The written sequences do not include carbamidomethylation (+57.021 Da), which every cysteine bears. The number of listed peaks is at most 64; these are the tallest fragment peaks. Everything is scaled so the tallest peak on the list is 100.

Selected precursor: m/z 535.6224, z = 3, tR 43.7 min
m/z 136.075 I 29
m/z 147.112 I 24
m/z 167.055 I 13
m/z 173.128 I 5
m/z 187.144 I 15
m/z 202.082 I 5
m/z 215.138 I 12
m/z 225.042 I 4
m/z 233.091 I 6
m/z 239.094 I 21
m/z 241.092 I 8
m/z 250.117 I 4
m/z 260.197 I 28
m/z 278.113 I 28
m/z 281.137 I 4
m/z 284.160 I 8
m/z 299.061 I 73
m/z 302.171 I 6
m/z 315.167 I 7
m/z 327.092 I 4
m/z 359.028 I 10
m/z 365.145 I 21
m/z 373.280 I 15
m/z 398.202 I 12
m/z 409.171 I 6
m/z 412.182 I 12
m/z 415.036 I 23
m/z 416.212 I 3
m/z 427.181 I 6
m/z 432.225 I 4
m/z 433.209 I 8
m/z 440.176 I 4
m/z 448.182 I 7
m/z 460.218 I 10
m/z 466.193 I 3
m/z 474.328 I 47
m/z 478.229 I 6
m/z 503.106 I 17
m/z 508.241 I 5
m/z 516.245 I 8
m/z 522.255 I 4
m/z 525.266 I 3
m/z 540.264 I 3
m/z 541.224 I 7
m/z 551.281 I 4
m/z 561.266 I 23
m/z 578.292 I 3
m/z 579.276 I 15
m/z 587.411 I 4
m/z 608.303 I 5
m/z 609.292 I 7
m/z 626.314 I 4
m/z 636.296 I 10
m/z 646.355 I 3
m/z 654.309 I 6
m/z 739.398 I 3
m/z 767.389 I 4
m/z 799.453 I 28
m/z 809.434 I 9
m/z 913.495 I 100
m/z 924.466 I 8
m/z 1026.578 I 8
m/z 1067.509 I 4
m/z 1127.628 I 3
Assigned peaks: 136.075 [imm Y], 147.112 [y1], 187.144 [y3^2], 202.082 [int. NS], 215.138 [int. LT], 250.117 [a2], 260.197 [y2], 278.113 [b2], 284.160 [int. SLT-H2O], 302.171 [int. SLT], 315.167 [int. NSL], 327.092 [int. NN[-17.0265]D], 365.145 [b3], 373.280 [y3], 416.212 [int. NSLT], 427.181 [int. N[-17.0265]DIT], 440.176 [int. INN[-17.0265]D], 460.218 [b4-H2O], 474.328 [y4], 478.229 [b4], 551.281 [a5], 561.266 [b5-H2O], 579.276 [b5], 587.411 [y5], 799.453 [y7], 913.495 [y8], 1026.578 [y9], 1127.628 [y10]
Possible identities:
#1 YNSLTINN[-17.0265]DITLLK [65%]
#2 YNSLTIN[-17.0265]NDITLLK [5%]

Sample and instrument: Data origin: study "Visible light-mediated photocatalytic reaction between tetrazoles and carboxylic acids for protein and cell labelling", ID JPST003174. Cleaved with trypsin. Fragmentation technique: HCD.